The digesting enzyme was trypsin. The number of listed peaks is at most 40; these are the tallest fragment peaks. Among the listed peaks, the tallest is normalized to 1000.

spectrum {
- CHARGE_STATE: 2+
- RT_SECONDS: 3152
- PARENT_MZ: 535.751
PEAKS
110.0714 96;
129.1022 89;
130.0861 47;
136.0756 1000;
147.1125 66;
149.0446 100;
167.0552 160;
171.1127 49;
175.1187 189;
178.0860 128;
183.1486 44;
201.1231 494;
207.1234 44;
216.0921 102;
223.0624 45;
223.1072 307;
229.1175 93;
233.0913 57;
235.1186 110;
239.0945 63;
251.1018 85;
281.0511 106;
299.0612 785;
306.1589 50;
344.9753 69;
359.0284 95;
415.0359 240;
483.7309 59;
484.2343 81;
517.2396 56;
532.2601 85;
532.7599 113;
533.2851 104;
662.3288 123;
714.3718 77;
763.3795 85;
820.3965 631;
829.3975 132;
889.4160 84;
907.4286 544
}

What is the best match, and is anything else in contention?
YSGTENLMR 0.99

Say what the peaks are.
175.1187 [y1 +R]; 306.1589 [y2 +M]; 533.2851 [y4 +NL]; 662.3288 [y5 +E]; 763.3795 [y6 +T]; 820.3965 [y7 +G]; 907.4286 [y8 +S]; 251.1018 [b2 +YS]; 889.4160 [y8-H2O]; 233.0913 [b2-H2O]; 223.1072 [a2]; 136.0756 [imm Y]

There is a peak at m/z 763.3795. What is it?
That's y6 at m/z 763.3795, in other words the last 6 residues (TENLMR), charge 1+.

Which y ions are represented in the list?
y1, y2, y4, y5, y6, y7 and y8.

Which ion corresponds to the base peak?
m/z 136.0756 = imm Y; the immonium ion of tyrosine.